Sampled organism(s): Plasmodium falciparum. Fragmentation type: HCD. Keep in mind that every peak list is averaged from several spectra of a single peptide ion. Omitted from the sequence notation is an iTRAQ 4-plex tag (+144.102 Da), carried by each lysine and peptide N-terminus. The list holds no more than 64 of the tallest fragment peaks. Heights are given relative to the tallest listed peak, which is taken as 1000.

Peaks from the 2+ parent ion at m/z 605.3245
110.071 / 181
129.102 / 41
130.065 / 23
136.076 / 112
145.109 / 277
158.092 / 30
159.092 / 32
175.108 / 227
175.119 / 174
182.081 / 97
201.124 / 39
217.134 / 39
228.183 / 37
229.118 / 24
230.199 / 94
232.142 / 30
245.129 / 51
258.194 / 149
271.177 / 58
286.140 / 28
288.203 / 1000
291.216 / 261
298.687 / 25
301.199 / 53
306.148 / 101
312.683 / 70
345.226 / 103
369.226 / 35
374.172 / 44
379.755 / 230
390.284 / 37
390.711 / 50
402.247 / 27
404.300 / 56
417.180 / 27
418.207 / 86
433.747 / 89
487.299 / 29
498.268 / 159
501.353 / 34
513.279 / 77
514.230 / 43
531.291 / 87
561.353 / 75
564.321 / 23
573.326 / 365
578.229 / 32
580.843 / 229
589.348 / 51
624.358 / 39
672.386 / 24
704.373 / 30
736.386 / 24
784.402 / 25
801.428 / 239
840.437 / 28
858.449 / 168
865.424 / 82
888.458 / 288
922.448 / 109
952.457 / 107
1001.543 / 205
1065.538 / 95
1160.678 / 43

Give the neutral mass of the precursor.
The m/z less the proton mass (1.00728), all multiplied by 2, is 1208.634 Da.

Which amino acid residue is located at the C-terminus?
That is arginine (R).

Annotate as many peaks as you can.
175.119,y1
288.203,y2
865.424,y7
952.457,y8
258.194,b1
345.226,b2
589.348,b4
736.386,b5
922.448,b7
158.092,y1-NH3
271.177,y2-NH3
704.373,y6-CH4SO
801.428,y7-CH4SO
888.458,y8-CH4SO
672.386,b5-CH4SO
858.449,b7-CH4SO
230.199,a1
561.353,a4
573.326,parent-CH4SO^2+
578.229,int PFM(ox)AD
145.109,cleaved tag

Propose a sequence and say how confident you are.
LSPFM(ox)ADIR
Estimated probability: 0.99

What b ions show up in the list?
b1, b2, b4, b5 and b7.

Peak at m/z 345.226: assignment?
m/z 345.226 = b2; the first 2 residues (LS), charge 1+.

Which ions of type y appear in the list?
y1, y2, y7 and y8.